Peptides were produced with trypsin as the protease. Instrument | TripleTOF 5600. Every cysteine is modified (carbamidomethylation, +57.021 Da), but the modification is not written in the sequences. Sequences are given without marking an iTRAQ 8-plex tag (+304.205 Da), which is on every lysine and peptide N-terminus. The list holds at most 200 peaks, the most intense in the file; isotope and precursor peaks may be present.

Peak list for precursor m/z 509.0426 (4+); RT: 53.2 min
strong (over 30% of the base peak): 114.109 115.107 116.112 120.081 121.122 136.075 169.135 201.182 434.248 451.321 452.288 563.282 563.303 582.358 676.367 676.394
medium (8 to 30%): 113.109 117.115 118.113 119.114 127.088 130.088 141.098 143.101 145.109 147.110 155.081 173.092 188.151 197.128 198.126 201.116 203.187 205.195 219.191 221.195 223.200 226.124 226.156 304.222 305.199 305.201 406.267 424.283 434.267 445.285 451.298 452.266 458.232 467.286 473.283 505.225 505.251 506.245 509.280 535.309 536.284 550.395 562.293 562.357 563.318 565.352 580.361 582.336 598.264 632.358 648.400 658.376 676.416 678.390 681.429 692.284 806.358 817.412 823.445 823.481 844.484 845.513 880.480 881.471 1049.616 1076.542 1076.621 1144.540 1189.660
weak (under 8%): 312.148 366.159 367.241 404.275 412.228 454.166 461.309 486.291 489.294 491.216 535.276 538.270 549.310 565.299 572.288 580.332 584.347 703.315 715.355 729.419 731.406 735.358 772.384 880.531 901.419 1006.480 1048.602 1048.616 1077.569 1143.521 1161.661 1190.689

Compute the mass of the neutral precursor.
By the relation M = (m/z − 1.00728) × 4, M is 2032.141 Da.

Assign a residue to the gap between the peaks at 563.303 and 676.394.
The match is leucine or isoleucine (L/I): gap 113.091, residue mass 113.084.

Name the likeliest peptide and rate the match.
EELFGPVLYVMK
Assignment confidence: confident

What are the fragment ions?
451.321 = y1 +K, 582.358 = y2 +M, 681.429 = y3 +V, 844.484 = y4 +Y, 434.248 = b1 +E, 563.303 = b2 +E, 676.394 = b3 +L, 823.445 = b4 +F, 880.480 = b5 +G, 1189.660 = b8 +PVL, 658.376 = b3-H2O, 406.267 = a1, 535.309 = a2, 648.400 = a3, 678.390 = precursor 3+, 136.075 = imm(Y), 113.109 = tag reporter, 114.109 = tag reporter, 115.107 = tag reporter, 116.112 = tag reporter, 117.115 = tag reporter, 118.113 = tag reporter, 119.114 = tag reporter, 121.122 = tag reporter

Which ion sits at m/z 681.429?
m/z 681.429 = y3; the last 3 residues (VMK), charge 1+.

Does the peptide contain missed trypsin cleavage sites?
No site was missed.